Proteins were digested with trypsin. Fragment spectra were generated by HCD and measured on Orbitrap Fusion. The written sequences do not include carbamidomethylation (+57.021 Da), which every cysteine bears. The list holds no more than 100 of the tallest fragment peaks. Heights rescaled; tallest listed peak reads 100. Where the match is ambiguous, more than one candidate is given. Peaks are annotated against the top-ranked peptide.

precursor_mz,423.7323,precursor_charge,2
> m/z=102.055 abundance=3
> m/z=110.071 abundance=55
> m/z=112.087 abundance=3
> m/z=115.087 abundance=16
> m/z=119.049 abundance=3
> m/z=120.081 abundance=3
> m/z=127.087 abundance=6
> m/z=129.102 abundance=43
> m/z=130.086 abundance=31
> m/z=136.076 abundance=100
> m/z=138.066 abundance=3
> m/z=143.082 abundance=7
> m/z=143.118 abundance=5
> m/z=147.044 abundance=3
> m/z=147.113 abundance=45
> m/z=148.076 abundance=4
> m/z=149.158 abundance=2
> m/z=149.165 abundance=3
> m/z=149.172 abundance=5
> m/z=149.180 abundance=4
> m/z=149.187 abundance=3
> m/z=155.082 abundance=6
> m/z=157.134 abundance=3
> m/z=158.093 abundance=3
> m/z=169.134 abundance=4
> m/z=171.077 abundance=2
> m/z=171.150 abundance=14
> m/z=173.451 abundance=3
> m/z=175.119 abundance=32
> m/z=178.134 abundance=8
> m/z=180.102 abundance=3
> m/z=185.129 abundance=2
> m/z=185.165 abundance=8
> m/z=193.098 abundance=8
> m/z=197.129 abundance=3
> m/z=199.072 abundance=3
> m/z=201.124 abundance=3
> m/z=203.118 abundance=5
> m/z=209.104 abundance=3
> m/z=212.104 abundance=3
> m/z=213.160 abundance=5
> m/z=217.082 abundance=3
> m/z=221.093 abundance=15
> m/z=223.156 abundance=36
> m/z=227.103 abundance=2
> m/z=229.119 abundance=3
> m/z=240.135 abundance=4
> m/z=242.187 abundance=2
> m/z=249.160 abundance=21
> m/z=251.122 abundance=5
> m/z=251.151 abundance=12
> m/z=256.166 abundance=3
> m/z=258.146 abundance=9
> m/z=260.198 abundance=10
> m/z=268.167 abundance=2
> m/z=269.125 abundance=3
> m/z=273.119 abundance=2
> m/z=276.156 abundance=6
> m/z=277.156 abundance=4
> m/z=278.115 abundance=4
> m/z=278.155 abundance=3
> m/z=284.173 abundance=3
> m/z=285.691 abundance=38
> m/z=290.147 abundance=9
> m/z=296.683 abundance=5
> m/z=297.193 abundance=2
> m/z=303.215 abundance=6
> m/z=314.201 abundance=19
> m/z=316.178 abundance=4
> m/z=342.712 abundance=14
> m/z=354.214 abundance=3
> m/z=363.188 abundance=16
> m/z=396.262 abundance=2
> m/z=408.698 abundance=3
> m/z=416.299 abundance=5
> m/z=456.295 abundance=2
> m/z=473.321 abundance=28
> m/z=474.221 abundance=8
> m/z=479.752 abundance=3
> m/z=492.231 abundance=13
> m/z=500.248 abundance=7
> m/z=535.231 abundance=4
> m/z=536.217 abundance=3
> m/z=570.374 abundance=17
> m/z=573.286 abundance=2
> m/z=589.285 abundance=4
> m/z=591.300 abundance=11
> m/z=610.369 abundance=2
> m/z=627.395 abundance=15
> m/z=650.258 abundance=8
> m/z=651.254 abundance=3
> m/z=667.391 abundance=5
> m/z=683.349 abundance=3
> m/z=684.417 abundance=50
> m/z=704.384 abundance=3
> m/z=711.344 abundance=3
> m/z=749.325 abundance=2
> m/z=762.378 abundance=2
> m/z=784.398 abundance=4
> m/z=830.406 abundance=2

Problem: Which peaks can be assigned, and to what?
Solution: y1 +K = 147.113, y2 +E = 276.156, y3 +S = 363.188, y4 +E = 492.231, y5 +V = 591.300, y6 +L = 704.384, b2 +AA = 143.082, b3 +L = 256.166, y1-18 = 129.102, y1-17 = 130.086, y2-18 = 258.146, y4-18 = 474.221, y5-18 = 573.286, a2 = 115.087, imm E = 102.055

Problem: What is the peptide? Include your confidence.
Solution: AALVESEK (99%)
Apparently also in the isolation window: YGGPGLKR (2+), giving y1 = 175.119, b2 = 221.093, b3 = 278.115, y2 = 303.215, y3 = 416.299, y4 = 473.321, y5 = 570.374, y6 = 627.395, y7 = 684.417